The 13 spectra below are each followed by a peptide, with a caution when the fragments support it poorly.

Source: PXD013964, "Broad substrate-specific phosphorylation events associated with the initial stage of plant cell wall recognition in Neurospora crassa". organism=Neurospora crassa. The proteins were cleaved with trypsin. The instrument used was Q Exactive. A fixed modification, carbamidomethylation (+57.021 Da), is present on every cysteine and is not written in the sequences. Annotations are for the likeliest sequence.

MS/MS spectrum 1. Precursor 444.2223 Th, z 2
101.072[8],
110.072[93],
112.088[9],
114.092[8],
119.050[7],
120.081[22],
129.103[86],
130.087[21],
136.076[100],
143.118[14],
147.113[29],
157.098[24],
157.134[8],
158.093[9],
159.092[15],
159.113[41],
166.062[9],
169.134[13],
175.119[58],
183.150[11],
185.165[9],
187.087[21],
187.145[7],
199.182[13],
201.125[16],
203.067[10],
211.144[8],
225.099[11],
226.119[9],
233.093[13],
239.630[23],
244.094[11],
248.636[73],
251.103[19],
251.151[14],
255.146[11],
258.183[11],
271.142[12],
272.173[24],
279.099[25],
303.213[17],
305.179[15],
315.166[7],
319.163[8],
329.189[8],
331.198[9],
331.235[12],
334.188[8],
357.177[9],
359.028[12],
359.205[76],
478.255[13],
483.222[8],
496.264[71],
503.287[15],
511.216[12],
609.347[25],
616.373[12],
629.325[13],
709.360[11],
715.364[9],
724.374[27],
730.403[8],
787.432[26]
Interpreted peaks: 175.119 y1; 272.173 y2; 359.205 y3; 496.264 y4; 248.636 y4^2; 609.347 y5; 305.179 y5^2; 724.374 y6; 279.099 b2; 158.093 y1-NH3; 255.146 y2-NH3; 478.255 y4-H2O; 239.630 y4-H2O^2; 251.103 a2; 225.099 int(HS); 251.151 int(IH); 110.072 imm(H); 112.088 imm(R-NH3); 136.076 imm(Y)
Peptide: YDIHSPR (99%)

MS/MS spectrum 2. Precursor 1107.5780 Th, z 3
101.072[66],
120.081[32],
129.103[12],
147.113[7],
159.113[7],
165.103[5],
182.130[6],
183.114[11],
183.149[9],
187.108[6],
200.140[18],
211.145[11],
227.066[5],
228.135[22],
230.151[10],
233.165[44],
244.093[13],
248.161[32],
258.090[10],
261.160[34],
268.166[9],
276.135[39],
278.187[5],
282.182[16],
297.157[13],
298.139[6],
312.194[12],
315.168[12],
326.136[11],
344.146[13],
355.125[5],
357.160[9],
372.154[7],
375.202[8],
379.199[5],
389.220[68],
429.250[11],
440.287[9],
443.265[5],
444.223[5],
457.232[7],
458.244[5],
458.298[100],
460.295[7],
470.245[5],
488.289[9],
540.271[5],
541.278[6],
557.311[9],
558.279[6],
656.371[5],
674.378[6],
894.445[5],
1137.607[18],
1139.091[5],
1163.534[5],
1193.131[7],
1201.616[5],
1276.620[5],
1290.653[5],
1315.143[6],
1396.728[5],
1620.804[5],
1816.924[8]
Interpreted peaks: 147.113 y1; 248.161 y2; 458.298 y4; 894.445 y8; 1290.653 y11; 1137.607 y20^2; 1201.616 y21^2; 261.160 b2; 389.220 b3; 488.289 b4; 674.378 b6; 129.103 y1-H2O; 230.151 y2-H2O; 440.287 y4-H2O; 1193.131 y21-NH3^2; 557.311 b5-H2O; 656.371 b6-H2O; 233.165 a2; 460.295 a4; 159.113 int(VS-CO); 183.149 int(PL-CO); 187.108 int(VS); 200.140 int(QV-CO); 211.145 int(PL); 228.135 int(QV); 244.093 int(QD); 258.090 int(PC); 276.135 int(FQ); 297.157 int(QVS-H2O); 312.194 int(PLT); 315.168 int(QVS); 357.160 int(PCV); 372.154 int(QDQ); 375.202 int(FQV); 470.245 int(PCVL); 541.278 int(PCVLA); 101.072 imm(Q); 120.081 imm(F)
Peptide: LFQVSVQDQPCVLALSSRPWLGYTDPLTK at M+2 (85%)

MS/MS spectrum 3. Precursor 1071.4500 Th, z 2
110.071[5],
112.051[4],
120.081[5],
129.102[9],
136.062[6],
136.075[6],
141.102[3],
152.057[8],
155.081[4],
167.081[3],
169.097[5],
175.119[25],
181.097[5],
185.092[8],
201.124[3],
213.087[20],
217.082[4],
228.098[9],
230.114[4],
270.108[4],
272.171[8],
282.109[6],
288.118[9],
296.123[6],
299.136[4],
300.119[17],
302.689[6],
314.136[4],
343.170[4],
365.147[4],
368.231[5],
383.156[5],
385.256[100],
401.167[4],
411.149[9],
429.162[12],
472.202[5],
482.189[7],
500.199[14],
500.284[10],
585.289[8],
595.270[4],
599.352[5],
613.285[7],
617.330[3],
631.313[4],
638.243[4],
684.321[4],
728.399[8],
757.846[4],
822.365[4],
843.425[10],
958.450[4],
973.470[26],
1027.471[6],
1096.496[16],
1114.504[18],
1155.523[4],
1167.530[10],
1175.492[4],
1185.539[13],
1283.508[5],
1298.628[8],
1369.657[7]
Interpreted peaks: 175.119 y1; 385.256 y3; 500.284 y4; 599.352 y5; 728.399 y6; 843.425 y7; 958.450 y8; 1283.508 y11; 368.231 y3-NH3; 1027.471 y9-H3PO4; 1114.504 y10-H3PO4; 1185.539 y11-H3PO4; 1298.628 y12-H3PO4; 1369.657 y13-H3PO4; 228.098 b3-H2O; 185.092 int(PD-CO); 213.087 int(PD); 217.082 int(SE); 270.108 int(SEA-H2O); 282.109 int(PDS-H2O); 288.118 int(SEA); 296.123 int(TPD-H2O); 300.119 int(PDS); 314.136 int(TPD); 401.167 int(STPD); 429.162 int(PDSE); 500.199 int(PDSEA); 613.285 int(PDSEAL)
Peptide: GSTPDSEALASS(ph)DDEVDPLR at M+1 (85%); GSTPDSEALAS(ph)SDDEVDPLR at M+1 (10%)

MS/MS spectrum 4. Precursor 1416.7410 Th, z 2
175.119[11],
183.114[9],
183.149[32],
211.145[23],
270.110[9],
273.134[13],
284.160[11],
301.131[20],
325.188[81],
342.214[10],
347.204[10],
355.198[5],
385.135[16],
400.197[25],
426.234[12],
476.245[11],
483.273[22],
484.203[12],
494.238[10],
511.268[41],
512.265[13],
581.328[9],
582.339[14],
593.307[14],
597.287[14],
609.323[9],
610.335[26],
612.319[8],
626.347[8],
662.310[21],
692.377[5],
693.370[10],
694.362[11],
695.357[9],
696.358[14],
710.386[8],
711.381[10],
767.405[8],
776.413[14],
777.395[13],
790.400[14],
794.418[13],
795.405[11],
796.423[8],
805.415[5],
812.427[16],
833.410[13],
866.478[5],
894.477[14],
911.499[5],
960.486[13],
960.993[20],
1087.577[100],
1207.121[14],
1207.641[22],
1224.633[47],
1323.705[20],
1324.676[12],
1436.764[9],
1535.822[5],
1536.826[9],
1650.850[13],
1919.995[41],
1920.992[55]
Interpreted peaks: 175.119 y1; 347.204 y3; 476.245 y4; 662.310 y6; 790.400 y7; 1087.577 y10; 1224.633 y11; 1323.705 y12; 1436.764 y13; 1650.850 y15; 1919.995 y18; 960.486 y18^2; 626.347 b6; 812.427 b7; 911.499 b8; 710.386 y13-NH3^2; 1207.641 y22-H2O^2; 183.114 b2-H2O; 284.160 b3-H2O; 609.323 b6-NH3; 794.418 b7-H2O; 795.405 b7-NH3; 894.477 b8-NH3; 270.110 int(PGD); 325.188 int(PIN); 385.135 int(PGDD); 400.197 int(NWV); 426.234 int(TPIN); 484.203 int(PGDDV); 511.268 int(PINW); 597.287 int(PGDDVI); 610.335 int(PINWV); 960.993 y18^2 isotope; 1920.992 y18 isotope
Peptide: VTTPINWVPGDDVIVHPSIKGEEATR at M+2 (99%)

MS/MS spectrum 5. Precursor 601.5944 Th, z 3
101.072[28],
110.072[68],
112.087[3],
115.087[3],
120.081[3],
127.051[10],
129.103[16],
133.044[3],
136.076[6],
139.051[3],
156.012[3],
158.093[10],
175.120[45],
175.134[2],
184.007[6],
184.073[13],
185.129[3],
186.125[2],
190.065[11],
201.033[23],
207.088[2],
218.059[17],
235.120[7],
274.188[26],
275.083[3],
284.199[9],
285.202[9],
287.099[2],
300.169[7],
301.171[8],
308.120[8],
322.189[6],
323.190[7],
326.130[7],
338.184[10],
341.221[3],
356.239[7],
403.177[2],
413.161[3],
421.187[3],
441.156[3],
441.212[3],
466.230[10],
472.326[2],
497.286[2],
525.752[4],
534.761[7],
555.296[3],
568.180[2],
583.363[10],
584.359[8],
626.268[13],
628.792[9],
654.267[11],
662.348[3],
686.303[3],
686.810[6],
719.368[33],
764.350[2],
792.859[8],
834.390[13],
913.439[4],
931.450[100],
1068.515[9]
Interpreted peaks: 175.120 y1; 274.188 y2; 662.348 y6; 719.368 y7; 834.390 y8; 931.450 y9; 466.230 y9^2; 1068.515 y10; 534.761 y10^2; 628.792 y12^2; 686.303 y13^2; 764.350 y15^2; 792.859 y16^2; 218.059 b2; 275.083 b3; 158.093 y1-NH3; 913.439 y9-H2O; 525.752 y10-H2O^2; 413.161 b5-H2O; 190.065 a2; 235.120 int(HP); 326.130 int(GMH); 441.156 int(DGMH); 110.072 imm(H); 112.087 imm(R-NH3); 133.044 imm(C(cam)); 686.810 y13^2 isotope
Peptide: GCGGVDGMHPDGSATEVR at M+1 (99%)

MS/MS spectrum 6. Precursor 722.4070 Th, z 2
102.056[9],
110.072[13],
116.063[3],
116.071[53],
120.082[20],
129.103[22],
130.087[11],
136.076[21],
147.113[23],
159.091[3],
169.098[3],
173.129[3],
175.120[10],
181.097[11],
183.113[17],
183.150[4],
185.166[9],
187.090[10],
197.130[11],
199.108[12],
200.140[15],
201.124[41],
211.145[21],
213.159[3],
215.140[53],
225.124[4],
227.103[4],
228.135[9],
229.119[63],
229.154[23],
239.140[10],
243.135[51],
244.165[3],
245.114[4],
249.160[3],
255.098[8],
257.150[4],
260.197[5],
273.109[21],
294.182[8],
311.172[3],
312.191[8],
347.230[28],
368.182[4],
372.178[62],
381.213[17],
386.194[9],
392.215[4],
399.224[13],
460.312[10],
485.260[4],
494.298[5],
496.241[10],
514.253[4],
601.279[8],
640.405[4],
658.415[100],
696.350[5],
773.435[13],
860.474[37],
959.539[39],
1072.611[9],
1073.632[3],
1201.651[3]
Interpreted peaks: 147.113 y1; 260.197 y2; 347.230 y3; 460.312 y4; 658.415 y6; 773.435 y7; 860.474 y8; 959.539 y9; 1072.611 y10; 1201.651 y11; 243.135 b2; 372.178 b3; 485.260 b4; 129.103 y1-H2O; 130.087 y1-NH3; 640.405 y6-H2O; 225.124 b2-H2O; 215.140 a2; 173.129 int(LS-CO); 181.097 int(PT-H2O); 183.113 int(LS-H2O); 185.166 int(IV-CO); 199.108 int(PT); 201.124 int(LS); 213.159 int(IV); 245.114 int(E(me)E-CO); 255.098 int(E(me)E-H2O); 273.109 int(E(me)E); 294.182 int(PTL-H2O); 312.191 int(PTL); 368.182 int(E(me)EI-H2O); 386.194 int(E(me)EI); 399.224 int(PTLS); 102.056 imm(E)
Peptide: VE(me)EIVSDPTLSLK (80%); VEE(me)IVSDPTLSLK (10%)

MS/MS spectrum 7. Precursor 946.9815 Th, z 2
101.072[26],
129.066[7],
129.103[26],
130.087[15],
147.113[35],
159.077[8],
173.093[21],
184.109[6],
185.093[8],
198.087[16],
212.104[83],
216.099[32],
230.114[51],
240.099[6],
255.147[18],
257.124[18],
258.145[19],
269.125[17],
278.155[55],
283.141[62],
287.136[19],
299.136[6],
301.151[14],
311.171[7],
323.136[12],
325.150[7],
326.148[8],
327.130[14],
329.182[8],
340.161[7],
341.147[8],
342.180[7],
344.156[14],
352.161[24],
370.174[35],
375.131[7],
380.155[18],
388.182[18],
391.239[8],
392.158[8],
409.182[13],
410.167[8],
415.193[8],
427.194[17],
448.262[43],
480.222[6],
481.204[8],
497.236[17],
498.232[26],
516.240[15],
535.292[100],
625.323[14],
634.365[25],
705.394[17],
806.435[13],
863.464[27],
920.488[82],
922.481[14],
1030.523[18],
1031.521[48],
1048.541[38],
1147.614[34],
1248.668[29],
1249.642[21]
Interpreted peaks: 147.113 y1; 278.155 y2; 391.239 y3; 448.262 y4; 535.292 y5; 634.365 y6; 705.394 y7; 806.435 y8; 863.464 y9; 920.488 y10; 1048.541 y11; 1147.614 y12; 1248.668 y13; 129.066 b2; 230.114 b3; 301.151 b4; 388.182 b5; 516.240 b6; 129.103 y1-H2O; 130.087 y1-NH3; 1030.523 y11-H2O; 1031.521 y11-NH3; 212.104 b3-H2O; 283.141 b4-H2O; 370.174 b5-H2O; 498.232 b6-H2O; 101.072 a2; 159.077 int(AS); 173.093 int(AT); 198.087 int(SQ-H2O); 216.099 int(SQ); 257.124 int(QQ); 258.145 int(AVS); 269.125 int(ASQ-H2O); 287.136 int(ASQ); 311.171 int(QTV-H2O); 326.148 int(SQQ-H2O); 329.182 int(QTV); 342.180 int(VQGG); 344.156 int(SQQ); 415.193 int(ASQQ)
Peptide: GATASQQTVQGGTAVSGLMK at M+1 (98%)

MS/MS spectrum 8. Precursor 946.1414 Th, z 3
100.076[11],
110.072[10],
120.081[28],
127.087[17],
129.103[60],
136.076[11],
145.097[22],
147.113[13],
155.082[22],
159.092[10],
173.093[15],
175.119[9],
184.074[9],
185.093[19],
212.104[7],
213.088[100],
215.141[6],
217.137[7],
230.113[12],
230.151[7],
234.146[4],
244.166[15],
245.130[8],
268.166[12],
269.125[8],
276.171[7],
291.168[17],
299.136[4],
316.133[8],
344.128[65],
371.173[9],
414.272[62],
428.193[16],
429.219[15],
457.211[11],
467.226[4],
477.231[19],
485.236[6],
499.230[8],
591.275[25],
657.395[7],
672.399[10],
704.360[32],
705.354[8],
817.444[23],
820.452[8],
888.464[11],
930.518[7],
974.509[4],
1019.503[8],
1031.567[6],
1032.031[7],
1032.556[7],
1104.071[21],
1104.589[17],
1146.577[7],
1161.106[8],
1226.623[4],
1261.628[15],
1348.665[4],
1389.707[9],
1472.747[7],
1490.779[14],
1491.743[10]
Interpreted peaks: 147.113 y1; 234.146 y2; 291.168 y3; 477.231 y5; 591.275 y6; 704.360 y7; 817.444 y8; 930.518 y9; 1031.567 y10; 1261.628 y12; 1389.707 y13; 1490.779 y14; 1032.031 y20^2; 1104.071 y22^2; 173.093 b2; 129.103 y1-H2O; 230.113 y5-H2O^2; 1472.747 y14-H2O; 155.082 b2-H2O; 145.097 a2; 344.128 int(PDM); 457.211 int(PDML)
Peptide: ATPDMLGSTGSITITKDDTIILNGEGSK at M+1 (99%)

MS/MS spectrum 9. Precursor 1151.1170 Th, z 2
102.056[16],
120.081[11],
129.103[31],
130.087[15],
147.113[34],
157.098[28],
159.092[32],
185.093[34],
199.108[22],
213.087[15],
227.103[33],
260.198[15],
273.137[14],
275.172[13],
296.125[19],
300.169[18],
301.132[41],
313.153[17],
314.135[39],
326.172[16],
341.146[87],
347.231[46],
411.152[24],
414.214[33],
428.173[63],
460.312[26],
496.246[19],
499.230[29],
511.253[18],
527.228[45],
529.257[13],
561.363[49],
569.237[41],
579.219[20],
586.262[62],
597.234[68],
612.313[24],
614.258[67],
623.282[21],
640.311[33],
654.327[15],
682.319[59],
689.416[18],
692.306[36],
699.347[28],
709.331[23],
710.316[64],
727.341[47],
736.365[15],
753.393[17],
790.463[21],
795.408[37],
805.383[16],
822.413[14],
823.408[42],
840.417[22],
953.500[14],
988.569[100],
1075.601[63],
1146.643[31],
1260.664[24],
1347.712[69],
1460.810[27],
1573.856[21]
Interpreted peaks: 147.113 y1; 260.198 y2; 347.231 y3; 460.312 y4; 561.363 y5; 689.416 y6; 790.463 y7; 988.569 y9; 1075.601 y10; 1146.643 y11; 1260.664 y12; 1347.712 y13; 1460.810 y14; 1573.856 y15; 185.093 b2; 314.135 b3; 428.173 b4; 614.258 b5; 727.341 b6; 840.417 b7; 953.500 b8; 129.103 y1-H2O; 130.087 y1-NH3; 296.125 b3-H2O; 411.152 b4-NH3; 597.234 b5-NH3; 709.331 b6-H2O; 710.316 b6-NH3; 822.413 b7-H2O; 823.408 b7-NH3; 157.098 a2; 586.262 a5; 699.347 a6; 199.108 int(PT); 227.103 int(PE); 273.137 int(NW-CO); 300.169 int(WL); 301.132 int(NW); 341.146 int(PEN); 414.214 int(NWL); 527.228 int(PENW); 640.311 int(PENWL); 753.393 int(PENWLL); 102.056 imm(E); 159.092 imm(W)
Peptide: SPENWLLLSNASPTTQTLSLK at M+1 (99%)

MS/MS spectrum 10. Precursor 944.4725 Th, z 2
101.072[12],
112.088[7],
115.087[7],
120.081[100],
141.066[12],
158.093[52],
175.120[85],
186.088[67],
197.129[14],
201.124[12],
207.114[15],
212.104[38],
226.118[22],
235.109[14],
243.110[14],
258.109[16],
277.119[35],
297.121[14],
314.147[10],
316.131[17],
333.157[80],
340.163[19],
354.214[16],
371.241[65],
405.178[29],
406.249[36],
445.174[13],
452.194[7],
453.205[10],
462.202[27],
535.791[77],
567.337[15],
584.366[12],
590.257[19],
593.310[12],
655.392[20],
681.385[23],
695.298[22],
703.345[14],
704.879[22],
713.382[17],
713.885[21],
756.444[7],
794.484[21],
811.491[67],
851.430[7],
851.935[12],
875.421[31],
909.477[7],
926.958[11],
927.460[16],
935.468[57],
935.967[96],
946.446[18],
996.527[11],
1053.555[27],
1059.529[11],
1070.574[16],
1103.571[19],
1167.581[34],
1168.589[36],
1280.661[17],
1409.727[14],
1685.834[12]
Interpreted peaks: 175.120 y1; 371.241 y3; 584.366 y5; 811.491 y7; 1070.574 y10; 535.791 y10^2; 593.310 y11^2; 713.885 y13^2; 851.935 y15^2; 186.088 b2; 333.157 b3; 462.202 b4; 590.257 b5; 703.345 b6; 354.214 y3-NH3; 567.337 y5-NH3; 681.385 y6-NH3; 996.527 y9-NH3; 1053.555 y10-NH3; 1167.581 y11-H2O; 1168.589 y11-NH3; 1409.727 y13-NH3; 704.879 y13-H2O^2; 1685.834 y15-NH3; 316.131 b3-NH3; 445.174 b4-NH3; 158.093 a2; 935.468 precursor-H2O^2; 935.967 precursor-NH3^2; 197.129 int(PV); 258.109 int(EQ); 277.119 int(FE); 405.178 int(FEQ); 101.072 imm(Q); 112.088 imm(R-NH3); 120.081 imm(F)
Peptide: NAFEQLN(deam)GSDLNGRPVR (99%)

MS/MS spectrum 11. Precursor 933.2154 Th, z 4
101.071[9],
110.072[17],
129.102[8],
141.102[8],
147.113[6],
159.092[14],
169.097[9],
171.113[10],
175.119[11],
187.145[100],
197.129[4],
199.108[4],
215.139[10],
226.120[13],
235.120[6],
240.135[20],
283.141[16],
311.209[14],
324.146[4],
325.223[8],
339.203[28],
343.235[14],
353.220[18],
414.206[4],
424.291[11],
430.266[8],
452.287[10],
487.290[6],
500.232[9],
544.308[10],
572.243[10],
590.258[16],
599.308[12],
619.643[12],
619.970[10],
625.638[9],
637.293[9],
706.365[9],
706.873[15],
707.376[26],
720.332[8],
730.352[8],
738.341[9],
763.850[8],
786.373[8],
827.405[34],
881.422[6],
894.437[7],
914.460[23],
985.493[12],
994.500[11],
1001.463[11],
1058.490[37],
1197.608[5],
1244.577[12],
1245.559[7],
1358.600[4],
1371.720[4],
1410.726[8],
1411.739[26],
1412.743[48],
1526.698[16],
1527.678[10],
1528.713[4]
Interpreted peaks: 175.119 y1; 730.352 y6; 827.405 y7; 414.206 y7^2; 1001.463 y9; 1058.490 y10; 1244.577 y11; 1358.600 y12; 1526.698 y14; 763.850 y14^2; 215.139 b2; 1411.739 b13; 706.365 b13^2; 197.129 b2-H2O; 187.145 a2; 283.141 int(PAN); 500.232 int(PTSVD); 637.293 int(PTSVDH); 110.072 imm(H); 159.092 imm(W); 706.873 b13^2 isotope; 707.376 b13^2 2nd isotope; 1412.743 b13 isotope
Peptide: TIPTSVDHTPKPHPASPTHSLPANWGSSPSFSAYR at M+2 (90%)

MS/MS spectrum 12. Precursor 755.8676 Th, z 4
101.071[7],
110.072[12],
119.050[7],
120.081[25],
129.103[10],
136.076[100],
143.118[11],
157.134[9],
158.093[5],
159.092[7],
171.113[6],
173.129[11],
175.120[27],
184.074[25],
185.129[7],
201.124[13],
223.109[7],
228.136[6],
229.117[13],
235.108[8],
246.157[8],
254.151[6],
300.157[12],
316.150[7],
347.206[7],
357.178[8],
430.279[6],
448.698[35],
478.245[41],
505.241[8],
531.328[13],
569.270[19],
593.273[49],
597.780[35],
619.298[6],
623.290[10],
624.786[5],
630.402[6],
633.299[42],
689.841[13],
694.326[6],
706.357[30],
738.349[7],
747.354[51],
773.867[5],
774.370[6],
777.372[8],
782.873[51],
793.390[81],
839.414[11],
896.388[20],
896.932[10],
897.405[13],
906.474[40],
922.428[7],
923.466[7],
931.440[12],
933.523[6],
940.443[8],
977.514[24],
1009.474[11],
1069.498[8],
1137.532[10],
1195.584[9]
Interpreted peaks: 175.120 y1; 246.157 y2; 347.206 y3; 478.245 y4; 593.273 y5; 706.357 y6; 793.390 y7; 906.474 y8; 977.514 y9; 623.290 b5; 694.326 b6; 896.388 b8; 448.698 b8^2; 1009.474 b9; 505.241 b9^2; 1137.532 b10; 569.270 b10^2; 597.780 b11^2; 633.299 b12^2; 689.841 b13^2; 747.354 b14^2; 782.873 b15^2; 839.414 b16^2; 896.932 b17^2; 940.443 b18^2; 158.093 y1-NH3; 120.081 b2-NH3^2; 624.786 b12-NH3^2; 738.349 b14-H2O^2; 773.867 b15-H2O^2; 931.440 b18-H2O^2; 157.134 int(AL-CO); 173.129 int(LS-CO); 185.129 int(AL); 201.124 int(LS); 229.117 int(DL); 235.108 int(YA); 300.157 int(ALD); 316.150 int(SDL); 357.178 int(DLQ); 101.071 imm(Q); 110.072 imm(H); 136.076 imm(Y); 774.370 b15-H2O^2 isotope
Peptide: VRDHDASDLQGALDAIDSYALSIDMTAR at M+1 (99%)

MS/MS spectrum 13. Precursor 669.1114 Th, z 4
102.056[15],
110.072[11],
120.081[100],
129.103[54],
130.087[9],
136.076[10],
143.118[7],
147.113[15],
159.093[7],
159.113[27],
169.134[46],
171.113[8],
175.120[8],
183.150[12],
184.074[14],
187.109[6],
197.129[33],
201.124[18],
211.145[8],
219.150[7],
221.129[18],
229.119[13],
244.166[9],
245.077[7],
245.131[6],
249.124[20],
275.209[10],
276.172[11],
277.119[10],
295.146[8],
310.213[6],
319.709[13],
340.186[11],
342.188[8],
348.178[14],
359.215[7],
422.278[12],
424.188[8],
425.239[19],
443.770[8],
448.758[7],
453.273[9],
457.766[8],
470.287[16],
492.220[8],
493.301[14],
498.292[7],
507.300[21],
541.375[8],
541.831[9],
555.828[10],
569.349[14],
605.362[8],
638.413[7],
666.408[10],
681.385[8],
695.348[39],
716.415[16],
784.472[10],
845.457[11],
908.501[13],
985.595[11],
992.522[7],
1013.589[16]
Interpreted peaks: 147.113 y1; 275.209 y2; 422.278 y3; 569.349 y4; 716.415 y5; 845.457 y6; 992.522 y7; 342.188 b3; 470.287 b4; 666.408 b6; 457.766 b8^2; 1013.589 b9; 507.300 b9^2; 555.828 b10^2; 605.362 b11^2; 129.103 y1-H2O; 130.087 y1-NH3; 448.758 b8-H2O^2; 498.292 b9-H2O^2; 638.413 a6; 985.595 a9; 310.213 int(PVL); 424.188 int(FEF); 425.239 int(PVLD); 102.056 imm(E); 120.081 imm(F)
Peptide: RGQKPVTFVPVLDENFEFFFKK at M+1 (95%); RGQKPVTFVPVLDEN(deam)FEFFFKK (5%)